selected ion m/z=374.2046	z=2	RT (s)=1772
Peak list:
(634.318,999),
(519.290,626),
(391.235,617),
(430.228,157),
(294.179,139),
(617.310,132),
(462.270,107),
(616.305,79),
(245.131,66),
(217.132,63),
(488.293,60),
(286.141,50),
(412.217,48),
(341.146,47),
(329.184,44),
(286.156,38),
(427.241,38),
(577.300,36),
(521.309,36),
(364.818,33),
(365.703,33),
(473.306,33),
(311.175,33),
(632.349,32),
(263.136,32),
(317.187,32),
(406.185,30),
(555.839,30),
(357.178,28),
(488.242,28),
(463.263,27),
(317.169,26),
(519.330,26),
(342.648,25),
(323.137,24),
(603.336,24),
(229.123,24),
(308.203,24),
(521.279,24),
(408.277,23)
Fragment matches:
| m/z | ion |
|---|---|
| 294.179 | y2 |
| 391.235 | y3 |
| 462.270 | y4 |
| 519.290 | y5 |
| 634.318 | y6 |
| 286.141 | b3 |
| 357.178 | b4 |
| 616.305 | y6-H2O |
| 329.184 | a4 |
| 341.146 | DGAP internal |
Rank 1: LDGAPFK, very high
Modifications: none
Theoretical neutral mass: 746.3963 Da
Precursor mass error: -2.2 ppm
Cleavages seen: 5 of 6
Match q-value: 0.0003
Source protein: Pyrophosphate--fructose 6-phosphate 1-phosphotransferase (pfp, A0AB35C4Z3)
Protein positions: 498-504
Organism: Phocaeicola dorei
Measured neutral mass: 746.395 Da

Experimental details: Organism of origin: Phocaeicola dorei CL02T00C15. The sample: strain: CL02T00C15; medium: SAB+ broth. The proteins had been digested by trypsin. These spectra were measured on timsTOF Pro.